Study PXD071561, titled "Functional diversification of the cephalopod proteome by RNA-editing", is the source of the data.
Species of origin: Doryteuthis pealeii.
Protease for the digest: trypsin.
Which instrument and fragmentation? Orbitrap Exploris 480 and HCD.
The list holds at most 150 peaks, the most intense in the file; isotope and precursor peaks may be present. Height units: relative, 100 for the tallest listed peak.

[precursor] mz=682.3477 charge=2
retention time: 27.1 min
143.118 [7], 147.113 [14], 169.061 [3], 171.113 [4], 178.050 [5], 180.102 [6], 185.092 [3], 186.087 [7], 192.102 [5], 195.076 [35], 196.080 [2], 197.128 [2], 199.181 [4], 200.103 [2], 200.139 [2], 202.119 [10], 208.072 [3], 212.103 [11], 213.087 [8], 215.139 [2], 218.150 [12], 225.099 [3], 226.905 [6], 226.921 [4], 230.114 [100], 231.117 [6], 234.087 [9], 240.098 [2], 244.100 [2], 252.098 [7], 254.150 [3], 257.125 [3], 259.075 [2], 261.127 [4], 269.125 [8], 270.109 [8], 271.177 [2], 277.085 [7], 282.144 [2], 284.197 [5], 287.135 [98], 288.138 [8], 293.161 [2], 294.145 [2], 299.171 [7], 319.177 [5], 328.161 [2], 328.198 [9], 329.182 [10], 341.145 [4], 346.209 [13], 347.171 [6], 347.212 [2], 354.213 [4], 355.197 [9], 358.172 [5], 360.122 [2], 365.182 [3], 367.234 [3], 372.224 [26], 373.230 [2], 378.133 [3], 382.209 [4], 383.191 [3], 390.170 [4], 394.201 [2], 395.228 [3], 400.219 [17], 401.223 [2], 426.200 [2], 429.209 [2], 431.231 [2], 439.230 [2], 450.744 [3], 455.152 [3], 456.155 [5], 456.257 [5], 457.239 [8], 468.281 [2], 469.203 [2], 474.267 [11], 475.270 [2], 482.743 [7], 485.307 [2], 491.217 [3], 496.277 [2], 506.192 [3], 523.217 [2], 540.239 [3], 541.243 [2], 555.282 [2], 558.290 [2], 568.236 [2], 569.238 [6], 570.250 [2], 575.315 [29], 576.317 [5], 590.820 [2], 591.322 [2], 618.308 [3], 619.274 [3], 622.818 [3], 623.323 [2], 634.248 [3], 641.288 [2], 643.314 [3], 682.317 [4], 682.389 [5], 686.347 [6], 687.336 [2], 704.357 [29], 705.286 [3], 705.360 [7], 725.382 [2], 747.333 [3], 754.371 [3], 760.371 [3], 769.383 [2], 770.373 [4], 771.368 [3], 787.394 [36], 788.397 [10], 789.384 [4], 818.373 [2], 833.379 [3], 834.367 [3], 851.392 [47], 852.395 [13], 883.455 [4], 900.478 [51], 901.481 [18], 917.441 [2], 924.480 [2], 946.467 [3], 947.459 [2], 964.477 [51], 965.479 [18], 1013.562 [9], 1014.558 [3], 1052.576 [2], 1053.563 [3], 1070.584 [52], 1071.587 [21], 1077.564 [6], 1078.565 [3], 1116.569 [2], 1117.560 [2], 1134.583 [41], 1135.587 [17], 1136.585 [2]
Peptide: TQGIIM[Oxidation]ETQQAK, almost certain, 99%
Modified residues: oxidation on M6 | Mass error: -0.3 ppm | Backbone bonds with an ion: 10 of 11 | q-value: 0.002 | From protein: Syntaxin (O46345) | Protein positions: 181-192 | Specificity: one end was not made by the enzyme | Order not fixed by the main ion series: T1-Q2
Assigned peaks:
230.114  b2
287.135  b3
1070.584  y10-CH4SO
964.477  y8
900.478  y8-CH4SO
851.392  y7
1134.583  y10
787.394  y7-CH4SO
575.315  y5
704.357  y6
372.224  a4
1071.587  y10-CH4SO M+1
965.479  y8 M+1
901.481  y8-CH4SO M+1
400.219  b4
1135.587  y10 M+1
147.113  y1
346.209  y3
852.395  y7 M+1
218.150  y2
474.267  y4
212.103  b2-H2O
202.119  a2
329.182  y3-NH3
788.397  y7-CH4SO M+1
1013.562  y9-CH4SO
328.198  y3-H2O
270.109  b3-NH3
288.138  b3 M+1
269.125  b3-H2O
213.087  b2-NH3
457.239  y4-NH3
277.085  internal M[Oxidation]E
186.087  internal QG
143.118  internal GI-CO
705.360  y6 M+1
482.743  y8²⁺
299.171  internal QGI
231.117  b2 M+1
686.347  y6-H2O
1077.564  y9
358.172  internal TQQ
576.317  y5 M+1
456.257  y4-H2O
284.197  internal GII
261.127  internal IM[Oxidation]
171.113  internal GI
390.170  internal IM[Oxidation]E
382.209  b4-H2O
789.384  b7
622.818  y11-H2O²⁺
378.133  internal M[Oxidation]ET
506.192  internal M[Oxidation]ETQ
257.125  internal QQ
1014.558  y9-CH4SO M+1
946.467  y8-H2O
491.217  internal IM[Oxidation]ET
383.191  b4-NH3
833.379  y7-H2O
643.314  b6-NH3
1078.565  y9 M+1
450.744  y8-CH4SO²⁺
834.367  y7-NH3
947.459  y8-NH3
623.323  y11-H2O²⁺ M+1
687.336  y6-NH3
475.270  y4 M+1
1116.569  y10-H2O
401.223  b4 M+1
431.231  internal GIIM[Oxidation]
373.230  a4 M+1
328.161  internal QQA
429.209  internal TQQA
558.290  y5-NH3
360.122  internal M[Oxidation]ET-H2O
394.201  y7-CH4SO²⁺
496.277  b5-NH3
200.139  y2-H2O
200.103  internal QA
347.212  y3 M+1
426.200  y7²⁺
259.075  internal M[Oxidation]E-H2O
725.382  b7-CH4SO
1136.585  y10 M+2